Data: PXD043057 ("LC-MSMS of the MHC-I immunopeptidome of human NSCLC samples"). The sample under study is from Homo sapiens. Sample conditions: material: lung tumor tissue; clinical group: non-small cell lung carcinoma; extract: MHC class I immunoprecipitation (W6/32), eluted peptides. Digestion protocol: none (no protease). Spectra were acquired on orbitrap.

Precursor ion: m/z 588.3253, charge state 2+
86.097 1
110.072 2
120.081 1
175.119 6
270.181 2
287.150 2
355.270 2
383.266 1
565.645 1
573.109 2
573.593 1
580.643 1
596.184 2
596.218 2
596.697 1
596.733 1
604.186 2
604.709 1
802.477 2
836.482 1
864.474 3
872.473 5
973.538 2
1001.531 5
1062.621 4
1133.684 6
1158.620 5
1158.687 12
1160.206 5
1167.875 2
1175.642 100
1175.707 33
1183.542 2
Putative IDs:
1. FRYNGLIHR (high, 90%)
Modified residues: none | Molecular formula: C54H82N18O12 | Precursor mass error: +0.1 ppm | Bond coverage: 3 of 8 | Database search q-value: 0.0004 | Protein match: Large ribosomal subunit protein eL28 (RPL28, P46779)
Ion assignments: 1175.64 (prec); 175.12 (y1); 1001.53 (b8); 872.47 (y7); 864.47 (b7); 287.15 (b2-NH3); 973.54 (a8); 110.07 (immonium H); 120.08 (immonium F); 836.48 (a7); 86.10 (immonium L/I)